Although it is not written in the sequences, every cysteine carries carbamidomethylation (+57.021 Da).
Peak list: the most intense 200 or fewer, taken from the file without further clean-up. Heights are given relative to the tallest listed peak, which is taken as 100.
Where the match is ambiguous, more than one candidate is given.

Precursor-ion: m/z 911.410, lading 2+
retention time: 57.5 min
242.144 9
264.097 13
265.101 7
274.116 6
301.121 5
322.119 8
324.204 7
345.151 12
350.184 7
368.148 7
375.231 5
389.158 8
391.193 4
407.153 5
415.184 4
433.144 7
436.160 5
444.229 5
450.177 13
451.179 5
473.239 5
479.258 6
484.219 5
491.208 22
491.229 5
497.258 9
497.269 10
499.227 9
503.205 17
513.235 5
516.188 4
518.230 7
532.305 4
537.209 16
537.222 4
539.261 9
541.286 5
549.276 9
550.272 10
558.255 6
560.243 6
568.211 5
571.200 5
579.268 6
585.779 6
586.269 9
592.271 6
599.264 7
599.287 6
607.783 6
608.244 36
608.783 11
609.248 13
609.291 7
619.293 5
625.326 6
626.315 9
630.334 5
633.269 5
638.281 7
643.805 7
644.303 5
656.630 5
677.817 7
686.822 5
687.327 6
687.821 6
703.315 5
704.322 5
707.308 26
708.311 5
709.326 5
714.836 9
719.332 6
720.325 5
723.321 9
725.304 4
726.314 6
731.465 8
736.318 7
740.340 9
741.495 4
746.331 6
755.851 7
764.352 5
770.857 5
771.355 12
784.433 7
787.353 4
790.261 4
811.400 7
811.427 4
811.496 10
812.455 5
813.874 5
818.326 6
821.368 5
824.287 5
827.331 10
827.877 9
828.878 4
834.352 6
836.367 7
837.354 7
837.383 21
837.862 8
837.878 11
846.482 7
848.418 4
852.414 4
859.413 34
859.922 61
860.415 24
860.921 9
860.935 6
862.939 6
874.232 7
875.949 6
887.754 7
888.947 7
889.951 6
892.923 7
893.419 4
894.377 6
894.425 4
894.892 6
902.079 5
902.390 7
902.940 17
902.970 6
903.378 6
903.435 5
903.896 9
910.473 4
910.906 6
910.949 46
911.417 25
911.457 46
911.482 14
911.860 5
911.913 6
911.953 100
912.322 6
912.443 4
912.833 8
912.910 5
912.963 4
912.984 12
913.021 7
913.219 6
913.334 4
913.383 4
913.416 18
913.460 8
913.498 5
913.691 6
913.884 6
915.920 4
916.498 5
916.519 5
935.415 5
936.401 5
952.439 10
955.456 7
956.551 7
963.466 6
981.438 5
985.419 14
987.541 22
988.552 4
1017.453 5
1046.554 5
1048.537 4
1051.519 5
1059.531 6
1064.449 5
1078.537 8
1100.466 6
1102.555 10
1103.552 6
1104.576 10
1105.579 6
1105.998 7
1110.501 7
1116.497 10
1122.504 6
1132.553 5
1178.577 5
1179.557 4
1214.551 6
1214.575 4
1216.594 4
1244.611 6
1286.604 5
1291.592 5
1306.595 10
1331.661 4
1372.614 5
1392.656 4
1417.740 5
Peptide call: NHSVAESLNYVASWNM
Estimated probability: 75%
Fragment assignments:
y5: 608.24
y6: 707.31
y4: 537.21
y2: 264.10
y5 iso1: 609.25
y3: 450.18
b14-NH3 2+: 771.36
b9: 952.44
b15-H2O 2+: 827.88
y3-NH3: 433.14
prec-H2O 2+: 902.39
b6: 638.28
b11-NH3 2+: 599.26
b13-H2O 2+: 677.82
b10 2+: 558.26
b13 2+ iso1: 687.33
b11 2+: 607.78
b5-H2O: 491.23
b13: 1372.61
b9-NH3: 935.42
b13 2+: 686.82
b8-NH3: 821.37
y3 iso1: 451.18
y6 iso1: 708.31
b14-H2O 2+: 770.86
b7: 725.30
b11: 1214.58

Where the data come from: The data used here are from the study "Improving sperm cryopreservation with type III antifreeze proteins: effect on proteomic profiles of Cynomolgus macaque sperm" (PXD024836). Recorded for this sample: organism: Macaca fascicularis; material: sperm. Enzyme: trypsin. Acquired on timsTOF Pro.